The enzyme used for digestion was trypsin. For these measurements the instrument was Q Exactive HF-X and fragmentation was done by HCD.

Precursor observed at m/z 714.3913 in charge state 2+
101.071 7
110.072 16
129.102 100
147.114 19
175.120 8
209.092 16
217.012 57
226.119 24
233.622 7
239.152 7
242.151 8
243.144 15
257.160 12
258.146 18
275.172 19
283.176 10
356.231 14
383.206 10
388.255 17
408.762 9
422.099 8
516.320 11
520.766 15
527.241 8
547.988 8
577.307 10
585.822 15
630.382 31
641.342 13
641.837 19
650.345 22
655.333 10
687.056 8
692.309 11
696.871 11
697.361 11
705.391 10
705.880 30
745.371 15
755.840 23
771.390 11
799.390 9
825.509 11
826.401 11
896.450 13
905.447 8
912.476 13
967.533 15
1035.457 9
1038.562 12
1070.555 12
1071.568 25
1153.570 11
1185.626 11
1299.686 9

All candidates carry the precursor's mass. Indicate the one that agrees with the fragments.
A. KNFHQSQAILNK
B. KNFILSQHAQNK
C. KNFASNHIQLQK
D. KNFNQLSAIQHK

Which one? C, KNFASNHIQLQK.

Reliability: 0.99
Peak identities: 101.071 (immonium Q), 110.072 (immonium H), 129.102 (y1-H2O), 147.114 (y1), 226.119 (b2-NH3), 243.144 (b2), 257.160 (y2-H2O), 258.146 (y2-NH3), 275.172 (y2), 388.255 (y3), 516.320 (y4), 520.766 (b9++), 577.307 (b10++), 641.342 (b11++), 641.837 (y11-NH3++), 650.345 (y11++), 705.391 (p-H2O++), 705.880 (p-NH3++), 771.390 (a7), 799.390 (b7), 912.476 (b8), 967.533 (y8), 1038.562 (y9), 1185.626 (y10), 1299.686 (y11)